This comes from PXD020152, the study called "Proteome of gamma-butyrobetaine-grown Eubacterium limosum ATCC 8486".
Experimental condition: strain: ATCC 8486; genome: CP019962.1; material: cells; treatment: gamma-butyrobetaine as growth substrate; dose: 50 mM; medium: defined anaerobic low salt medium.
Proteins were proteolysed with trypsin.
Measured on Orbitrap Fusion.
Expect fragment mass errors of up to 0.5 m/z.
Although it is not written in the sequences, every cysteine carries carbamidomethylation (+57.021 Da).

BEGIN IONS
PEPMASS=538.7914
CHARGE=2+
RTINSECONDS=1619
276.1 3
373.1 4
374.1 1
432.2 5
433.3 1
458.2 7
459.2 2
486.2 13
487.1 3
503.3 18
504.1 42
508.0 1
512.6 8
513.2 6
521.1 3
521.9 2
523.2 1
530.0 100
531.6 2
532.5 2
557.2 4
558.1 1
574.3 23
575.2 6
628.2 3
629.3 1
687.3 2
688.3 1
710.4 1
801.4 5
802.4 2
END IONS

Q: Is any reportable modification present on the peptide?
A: Nope.

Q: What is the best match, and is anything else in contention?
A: QFNIAAGVEK (0.99)

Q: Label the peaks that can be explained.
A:
373.1 b(3)-NH3
374.1 b(3)-NH3 13C
432.2 y(4)
433.3 y(4) 13C
486.2 b(4)-NH3 or y(5)-NH3
503.3 b(4) or y(5)
530.0 precursor-H2O++
574.3 y(6) or b(5)
628.2 b(6)-NH3
629.3 b(6)-NH3 13C

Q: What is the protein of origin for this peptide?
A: Aldehyde ferredoxin oxidoreductase (B2M23_16025, A0AAC9W3R8), residues 536 to 545; number of other genes with the same peptide: 1.

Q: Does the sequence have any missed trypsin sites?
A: No, none.

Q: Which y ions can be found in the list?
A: y4.

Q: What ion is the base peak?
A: The signal at m/z 530.0 is annotated precursor-H2O++: the whole peptide after loss of water.